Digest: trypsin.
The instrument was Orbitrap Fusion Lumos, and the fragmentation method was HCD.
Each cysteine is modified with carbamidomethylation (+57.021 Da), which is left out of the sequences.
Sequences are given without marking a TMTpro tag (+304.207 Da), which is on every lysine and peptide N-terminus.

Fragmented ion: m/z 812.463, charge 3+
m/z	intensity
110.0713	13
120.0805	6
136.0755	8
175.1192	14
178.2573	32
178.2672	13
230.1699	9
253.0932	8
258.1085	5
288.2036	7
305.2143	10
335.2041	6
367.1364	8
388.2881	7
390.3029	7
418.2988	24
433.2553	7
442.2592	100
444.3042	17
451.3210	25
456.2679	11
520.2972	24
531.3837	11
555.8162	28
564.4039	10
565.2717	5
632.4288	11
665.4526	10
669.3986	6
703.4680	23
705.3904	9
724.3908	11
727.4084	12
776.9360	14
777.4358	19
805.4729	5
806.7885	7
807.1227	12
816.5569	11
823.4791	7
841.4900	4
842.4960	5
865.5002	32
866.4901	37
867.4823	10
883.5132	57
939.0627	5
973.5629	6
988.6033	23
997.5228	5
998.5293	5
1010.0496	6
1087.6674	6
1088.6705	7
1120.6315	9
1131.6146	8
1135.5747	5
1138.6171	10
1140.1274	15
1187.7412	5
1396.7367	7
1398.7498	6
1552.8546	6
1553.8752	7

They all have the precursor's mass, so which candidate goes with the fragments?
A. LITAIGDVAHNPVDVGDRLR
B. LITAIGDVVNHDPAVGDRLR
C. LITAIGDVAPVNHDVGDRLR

Answer: B
In terms of matched b and y ions, the counts are 11 for A, 16 for B and 11 for C.

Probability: 99%
Peaks accounted for: 442.2592 is y8++, 883.5132 is y8, 866.4901 is y8-NH3, 865.5002 is y8-H2O, 418.2988 is b1, 703.4680 is b4, 988.6033 is b7, 777.4358 is b12++ iso1, 444.3042 is y3, 175.1192 is y1, 776.9360 is b12++, 110.0713 is imm. H, 807.1227 is precursor-NH3+++ iso1, 724.3908 is y13++, 632.4288 is b3, 531.3837 is b2, 816.5569 is b5, 305.2143 is intact tag, 367.1364 is internal-NHD, 253.0932 is internal-HD, 806.7885 is precursor-NH3+++, 433.2553 is y8-H2O++, 390.3029 is a1, 1088.6705 is b8 iso1, 288.2036 is y2, 1087.6674 is b8, 1552.8546 is b12, 998.5293 is y9